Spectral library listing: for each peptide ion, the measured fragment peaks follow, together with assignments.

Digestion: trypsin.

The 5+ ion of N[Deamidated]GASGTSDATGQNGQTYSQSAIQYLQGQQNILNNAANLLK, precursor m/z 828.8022
-----
285.120,49
297.120,100
300.129,44 = GQN internal
313.113,46 = b4-H2O
314.145,48 = QGQ internal
339.166,107
357.177,137
373.282,113 = y3
388.146,44 = b5
405.213,123 = IQY internal
461.197,40 = a6
471.184,140 = b6-H2O
487.250,52
487.325,138 = y4
489.195,44 = b6
524.243,38
538.230,40
539.220,40
540.206,44
558.217,103 = b7-H2O
558.360,214 = y5
576.226,54 = b7
629.398,161 = y6
638.281,56
652.314,117
669.328,46
691.258,41 = b8
715.789,52
743.445,279 = y7
744.280,61 = b9-H2O
747.389,42
762.294,146 = b9
765.366,51
778.374,108
810.927,51
819.951,65 = y15^2+
840.455,105 = y8-NH3
845.324,195 = b10-H2O
857.486,890 = y8
863.331,208 = b10
937.407,46
940.389,49
942.455,48
945.492,56
953.532,131 = y9-NH3
960.441,43
970.569,1000 = y9
975.410,51
1002.549,156
1007.498,62
1022.050,56 = y18^2+
1030.413,100 = b12-H2O
1048.417,63 = b12
1049.416,112
1063.543,51
1083.655,142 = y10
1087.479,59
1101.605,62
1102.581,40
1121.073,118
1197.692,214 = y11
1308.730,54 = y12-NH3
1325.744,121 = y12
1510.819,134 = y14
-----
Match probability: 98%

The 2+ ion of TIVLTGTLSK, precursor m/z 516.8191
-----
72.081,285 = imm V
74.060,41 = a1
84.044,150
84.081,59 = imm K-NH3
86.096,576 = imm L/I
88.039,12
93.044,11
101.071,113
102.055,64
110.071,94
120.081,41
129.102,76 = y1-H2O
130.086,42 = y1-NH3
136.076,11
142.123,35
143.118,42
147.112,93 = y1
155.081,34
158.092,11
171.113,17
173.092,54
173.128,74 = LS-CO internal
175.119,31
183.076,17
183.149,18
185.164,76 = IV-CO internal
186.124,73
187.144,1000 = a2
197.129,12 = b2-H2O
201.123,15 = LS internal
207.112,13
213.160,31 = IV internal
214.118,40
215.139,379 = b2
225.099,13
229.118,17
234.145,57 = y2
246.181,70
254.150,11
260.123,18 = TGT internal
270.109,15
282.110,14
296.197,11 = b3-H2O
314.207,71 = b3
327.202,13
337.186,13
347.229,32 = y3
355.196,14
361.209,18
454.265,14
505.298,57 = y5
524.279,33
595.313,58
603.339,13
606.345,138 = y6
701.414,13 = y7-H2O
707.406,12
715.401,17
719.428,132 = y7
732.375,52
800.483,17 = y8-H2O
801.479,18
818.495,212 = y8
920.514,12
-----
Match probability: 99%